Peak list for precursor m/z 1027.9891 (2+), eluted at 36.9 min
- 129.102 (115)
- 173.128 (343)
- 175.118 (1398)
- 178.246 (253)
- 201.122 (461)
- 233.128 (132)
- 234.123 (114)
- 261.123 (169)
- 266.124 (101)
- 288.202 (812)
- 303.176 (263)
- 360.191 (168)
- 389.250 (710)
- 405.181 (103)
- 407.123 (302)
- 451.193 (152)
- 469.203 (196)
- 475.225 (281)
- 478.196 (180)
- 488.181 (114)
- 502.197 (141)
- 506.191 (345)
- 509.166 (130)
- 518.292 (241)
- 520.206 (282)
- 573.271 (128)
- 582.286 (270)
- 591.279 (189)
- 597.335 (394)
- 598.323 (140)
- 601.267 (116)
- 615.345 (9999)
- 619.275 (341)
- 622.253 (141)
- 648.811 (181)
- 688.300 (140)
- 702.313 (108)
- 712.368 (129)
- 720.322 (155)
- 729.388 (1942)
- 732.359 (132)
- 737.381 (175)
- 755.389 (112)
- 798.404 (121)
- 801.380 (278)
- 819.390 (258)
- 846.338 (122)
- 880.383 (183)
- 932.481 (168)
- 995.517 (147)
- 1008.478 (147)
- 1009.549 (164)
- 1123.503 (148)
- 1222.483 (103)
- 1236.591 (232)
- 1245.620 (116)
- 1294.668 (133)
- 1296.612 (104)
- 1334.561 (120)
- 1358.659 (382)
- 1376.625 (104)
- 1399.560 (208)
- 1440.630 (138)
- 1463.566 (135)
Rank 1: TVIGSM[Oxidation]DVIDKC[Trioxidation]NPETLR (fairly confident)
PTMs: oxidation on M6 and trioxidation on C12
Elemental formula: C83H143N23O33S2
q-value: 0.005
Precursor neutral mass: 2053.964 Da
Stretches of unproven order: T1-V2, I3-D7
Annotated peaks:
| m/z | ion |
|---|---|
| 615.345 | y5 |
| 729.388 | y6 |
| 175.118 | y1 |
| 288.202 | y2 |
| 389.250 | y3 |
| 201.122 | b2 |
| 597.335 | y5-H2O |
| 173.128 | a2 |
| 407.123 | GSM[Oxidation]D internal |
| 475.225 | M[Oxidation]DVI internal |
| 801.380 | b8-H2O |
| 819.390 | b8 |
| 518.292 | y4 |
| 1236.591 | y10 |
| 880.383 | y7 |
| 932.481 | b9 |
| 720.322 | b7 |
| 1123.503 | y9 |
| 1008.478 | y8 |
| 598.323 | y5-NH3 |
| 1440.630 | b13 |
| 509.166 | DKC[Trioxidation]N internal |
| 712.368 | y6-NH3 |
| 755.389 | b8-CH4SO |
| 702.313 | b7-H2O |
| 405.181 | IGSM[Oxidation] internal |

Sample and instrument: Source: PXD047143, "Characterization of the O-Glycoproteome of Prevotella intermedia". Species of origin: Prevotella intermedia ATCC 25611 = DSM 20706. The sample: strain: ATCC 25611. Protease used: trypsin. The measurements were made on Orbitrap Fusion Lumos.